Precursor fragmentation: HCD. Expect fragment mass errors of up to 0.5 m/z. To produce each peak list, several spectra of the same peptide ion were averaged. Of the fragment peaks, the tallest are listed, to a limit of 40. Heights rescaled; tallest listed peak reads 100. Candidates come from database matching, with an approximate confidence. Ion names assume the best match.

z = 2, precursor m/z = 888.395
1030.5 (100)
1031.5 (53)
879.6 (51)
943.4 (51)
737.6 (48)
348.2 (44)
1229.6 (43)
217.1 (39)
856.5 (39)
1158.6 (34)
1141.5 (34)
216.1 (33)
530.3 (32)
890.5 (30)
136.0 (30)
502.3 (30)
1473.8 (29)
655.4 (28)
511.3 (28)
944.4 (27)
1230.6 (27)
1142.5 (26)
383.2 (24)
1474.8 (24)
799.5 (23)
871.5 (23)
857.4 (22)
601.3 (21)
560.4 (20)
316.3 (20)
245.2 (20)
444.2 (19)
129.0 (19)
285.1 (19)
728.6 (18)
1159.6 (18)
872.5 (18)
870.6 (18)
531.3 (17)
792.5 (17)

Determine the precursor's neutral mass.
Taking the proton mass 1.00728 off the m/z and then multiplying by 2 gives 1774.775 Da.

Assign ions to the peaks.
348.2 = y4; 511.3 = y5; 655.4 = y7; 799.5 = y9; 856.5 = y10; 943.4 = y11; 1030.5 = y12; 1158.6 = y13; 1229.6 = y14; 1473.8 = y16; 737.6 = y16++; 216.1 = b2; 1141.5 = y13-NH3; 285.1 = b3-H2O; 383.2 = b4-NH3; 530.3 = b5-NH3; 601.3 = b6-NH3; 728.6 = y16-H2O++ or b7-H2O; 879.6 = precursor-H2O++; 136.0 = imm Y; 857.4 = y10 isotope; 944.4 = y11 isotope; 1031.5 = y12 isotope; 1142.5 = y13-NH3 isotope; 1159.6 = y13 isotope; 1230.6 = y14 isotope; 1474.8 = y16 isotope

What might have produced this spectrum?
#1 QSSPFAQSSGGSGSYGSGK, 0.99

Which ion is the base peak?
The signal at m/z 1030.5 corresponds to y12, namely the last 12 residues (SSGGSGSYGSGK), charge 1+.

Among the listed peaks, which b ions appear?
b2.

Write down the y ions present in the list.
y4, y5, y7, y9, y10, y11, y12, y13, y14 and y16.

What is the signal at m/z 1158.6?
m/z 1158.6 = y13; the last 13 residues (QSSGGSGSYGSGK), charge 1+.